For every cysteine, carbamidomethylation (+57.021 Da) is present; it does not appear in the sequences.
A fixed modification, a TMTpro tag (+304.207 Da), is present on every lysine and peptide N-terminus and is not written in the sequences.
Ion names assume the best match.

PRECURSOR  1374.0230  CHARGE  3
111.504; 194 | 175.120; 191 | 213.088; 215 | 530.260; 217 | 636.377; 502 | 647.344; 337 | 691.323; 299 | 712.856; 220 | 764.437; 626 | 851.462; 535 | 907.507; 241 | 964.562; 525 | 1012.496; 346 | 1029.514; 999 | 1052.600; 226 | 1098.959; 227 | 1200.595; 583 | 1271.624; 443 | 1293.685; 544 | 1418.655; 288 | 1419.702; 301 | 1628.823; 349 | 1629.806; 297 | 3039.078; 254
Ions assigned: 1029.514 [y8], 764.437 [b4], 1200.595 [y10], 1293.685 [b9], 851.462 [b5], 964.562 [b6], 636.377 [b3], 1271.624 [y11], 1628.823 [y14], 1012.496 [y8-NH3], 691.323 [y5], 213.088 [internal PD], 175.120 [y1]
Likeliest peptide: SMLQSLSQNPDLAAQMMLNNPLFAGNPQLQEQMR
Match probability: 90%
PTMs: only the fixed ones
Intensity explained: 69%
Backbone bonds with an ion: 11 of 33
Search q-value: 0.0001
Source protein: Ubiquilin-1 (Ubqln1, Q8R317)
Position in protein: 396-429
Stretches of unproven order: S1-L3, S7-N9, P10-N20, P21-F23, G25-N26, P27-L29, Q30-M33

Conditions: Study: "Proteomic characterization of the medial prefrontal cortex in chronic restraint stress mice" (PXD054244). Organism(s): Mus musculus. Conditions of this sample: material: medial prefrontal cortex. The peptides come from proteins digested with trypsin. These spectra were measured on Orbitrap Fusion Lumos.